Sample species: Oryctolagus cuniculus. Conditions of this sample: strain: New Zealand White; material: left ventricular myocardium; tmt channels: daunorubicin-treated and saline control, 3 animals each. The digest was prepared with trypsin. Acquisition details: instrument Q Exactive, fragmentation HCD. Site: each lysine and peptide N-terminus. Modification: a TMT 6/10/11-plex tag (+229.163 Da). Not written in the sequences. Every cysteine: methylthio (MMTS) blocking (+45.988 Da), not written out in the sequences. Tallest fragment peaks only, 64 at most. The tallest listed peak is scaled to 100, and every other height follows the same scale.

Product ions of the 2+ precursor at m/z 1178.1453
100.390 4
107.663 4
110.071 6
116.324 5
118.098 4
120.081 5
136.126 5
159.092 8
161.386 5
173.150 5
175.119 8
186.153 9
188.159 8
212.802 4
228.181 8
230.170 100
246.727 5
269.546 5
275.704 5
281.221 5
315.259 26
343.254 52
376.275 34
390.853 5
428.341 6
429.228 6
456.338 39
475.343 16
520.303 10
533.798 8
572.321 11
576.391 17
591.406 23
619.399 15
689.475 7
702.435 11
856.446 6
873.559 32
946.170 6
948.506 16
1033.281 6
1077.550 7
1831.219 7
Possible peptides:
1) ILYMM[Oxidation]DEINNPSLTVK (prob. 60%)
2) ILYM[Oxidation]MDEINNPSLTVK (prob. 35%)
Precursor neutral mass: 2354.276 Da
Identified fragments for the leading candidate: tag ion (230.170), a1 (315.259), b1 (343.254), y1 (376.275), a2 (428.341), b2 (456.338), y2 (475.343), y3 (576.391), a3 (591.406), b3 (619.399), y4 (689.475), y6 (873.559), b6-CH4SO (948.506), b7-CH4SO (1077.550)